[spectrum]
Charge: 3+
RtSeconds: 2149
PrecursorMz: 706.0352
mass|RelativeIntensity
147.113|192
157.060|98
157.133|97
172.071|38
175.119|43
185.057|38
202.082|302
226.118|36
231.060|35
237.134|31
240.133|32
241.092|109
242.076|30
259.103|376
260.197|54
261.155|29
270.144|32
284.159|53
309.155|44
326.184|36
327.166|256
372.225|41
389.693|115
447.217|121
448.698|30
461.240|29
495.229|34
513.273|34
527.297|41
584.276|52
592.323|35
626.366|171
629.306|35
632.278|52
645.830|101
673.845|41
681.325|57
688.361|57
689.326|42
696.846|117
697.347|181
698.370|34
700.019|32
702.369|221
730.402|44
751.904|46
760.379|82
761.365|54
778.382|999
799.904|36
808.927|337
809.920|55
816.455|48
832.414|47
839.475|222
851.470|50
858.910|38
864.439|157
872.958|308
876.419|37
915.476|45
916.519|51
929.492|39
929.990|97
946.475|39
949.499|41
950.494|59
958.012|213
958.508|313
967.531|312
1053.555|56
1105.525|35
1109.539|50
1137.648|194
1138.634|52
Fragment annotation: 147.113: y1, 172.071: int. NG, 185.057: b2-NH3, 202.082: b2, 241.092: b3-H2O, 242.076: b3-NH3, 259.103: b3, 389.693: y7^2, 447.217: y4, 584.276: y5, 632.278: int. PPHGQD, 645.830: y12^2, 681.325: y6, 702.369: y13^2, 751.904: y14^2, 760.379: y7-H2O, 761.365: y7-NH3, 778.382: y7, 808.927: y15^2, 864.439: y16-NH3^2, 872.958: y16^2, 929.492: y17^2, 949.499: y18-NH3^2, 958.012: y18^2, 958.508: y18^2 13C
Candidates, best first: {"SNGIQNVLALRGDPPHGQDK": "uncertain, 50%", "SNGLQNVLALRGDPPHGQDK": "uncertain, 50%"}
Mass alone cannot separate the I and L versions.

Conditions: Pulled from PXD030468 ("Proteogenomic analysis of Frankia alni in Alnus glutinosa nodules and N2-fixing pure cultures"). Proteogenomic comparison of the nitrogen-fixing actinobacterium Frankia alni in symbiosis (Alnus glutinosa root nodules, 21 days after inoculation) with nitrogen-replete pure cultures grown on propionate and ammonium. Proteins were quantified by spectral counting to find those more or less abundant in nodules. Conditions of this sample: organism: Frankia alni; strain: ACN14a. Digestion enzyme: trypsin. The instrument was Q Exactive HF.